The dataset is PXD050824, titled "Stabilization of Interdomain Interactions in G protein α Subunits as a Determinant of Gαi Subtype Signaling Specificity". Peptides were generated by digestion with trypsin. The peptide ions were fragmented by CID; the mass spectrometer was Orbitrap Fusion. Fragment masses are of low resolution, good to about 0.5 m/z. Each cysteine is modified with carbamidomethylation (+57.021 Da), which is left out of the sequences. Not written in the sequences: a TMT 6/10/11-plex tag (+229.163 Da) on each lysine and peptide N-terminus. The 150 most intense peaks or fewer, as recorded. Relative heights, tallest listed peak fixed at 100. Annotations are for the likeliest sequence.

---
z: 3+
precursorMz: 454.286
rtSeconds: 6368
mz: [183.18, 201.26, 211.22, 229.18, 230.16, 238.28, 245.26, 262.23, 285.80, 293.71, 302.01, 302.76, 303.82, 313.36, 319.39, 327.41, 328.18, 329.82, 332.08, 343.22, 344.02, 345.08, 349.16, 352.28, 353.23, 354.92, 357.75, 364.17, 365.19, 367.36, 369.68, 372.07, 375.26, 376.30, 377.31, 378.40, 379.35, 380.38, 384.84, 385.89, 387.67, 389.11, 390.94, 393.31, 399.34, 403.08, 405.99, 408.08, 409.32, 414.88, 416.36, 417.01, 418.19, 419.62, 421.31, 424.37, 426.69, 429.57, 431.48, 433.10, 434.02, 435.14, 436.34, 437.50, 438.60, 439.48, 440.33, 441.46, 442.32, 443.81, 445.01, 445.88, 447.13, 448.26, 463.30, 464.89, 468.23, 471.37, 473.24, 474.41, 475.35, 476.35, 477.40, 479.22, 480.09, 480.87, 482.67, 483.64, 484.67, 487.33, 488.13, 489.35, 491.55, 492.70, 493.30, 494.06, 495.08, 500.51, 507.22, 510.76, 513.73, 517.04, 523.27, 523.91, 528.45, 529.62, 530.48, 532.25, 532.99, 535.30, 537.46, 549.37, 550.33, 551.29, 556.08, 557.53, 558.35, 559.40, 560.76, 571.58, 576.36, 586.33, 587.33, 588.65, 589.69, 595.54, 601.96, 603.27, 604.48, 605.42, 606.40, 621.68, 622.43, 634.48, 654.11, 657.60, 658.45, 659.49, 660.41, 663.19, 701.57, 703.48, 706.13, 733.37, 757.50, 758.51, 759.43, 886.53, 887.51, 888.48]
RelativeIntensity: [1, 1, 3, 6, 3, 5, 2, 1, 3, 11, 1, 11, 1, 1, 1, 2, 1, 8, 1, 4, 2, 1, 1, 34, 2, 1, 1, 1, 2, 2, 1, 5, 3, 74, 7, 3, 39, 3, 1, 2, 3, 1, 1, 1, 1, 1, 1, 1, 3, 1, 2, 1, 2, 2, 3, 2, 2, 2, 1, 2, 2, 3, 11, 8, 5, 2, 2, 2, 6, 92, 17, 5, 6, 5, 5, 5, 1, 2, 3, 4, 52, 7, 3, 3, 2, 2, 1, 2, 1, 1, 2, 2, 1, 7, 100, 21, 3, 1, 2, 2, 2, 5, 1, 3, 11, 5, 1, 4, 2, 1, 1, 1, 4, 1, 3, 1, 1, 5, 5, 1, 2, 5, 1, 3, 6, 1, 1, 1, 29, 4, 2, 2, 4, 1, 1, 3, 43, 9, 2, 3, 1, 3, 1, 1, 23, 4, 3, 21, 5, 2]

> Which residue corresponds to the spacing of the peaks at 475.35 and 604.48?
The gap amounts to 129.13; the matching residue is glutamate (E) at residue mass 129.04.

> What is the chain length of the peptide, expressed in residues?
Length: 8 residues.

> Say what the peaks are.
- 376.30: y1
- 475.35: y2
- 604.48: y3
- 302.76: y3++
- 703.48: y4
- 352.28: y4++
- 559.40: b3
- 658.45: b4
- 757.50: b5
- 379.35: b5++
- 886.53: b6
- 443.81: b6++
- 493.30: b7++
- 377.31: y1 isotope
- 476.35: y2 isotope
- 605.42: y3 isotope
- 659.49: b4 isotope
- 758.51: b5 isotope
- 887.51: b6 isotope

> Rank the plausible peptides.
SELVVEVK
How sure: almost certain
Competing matches: none in contention

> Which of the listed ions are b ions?
b3, b4, b5, b6 and b7.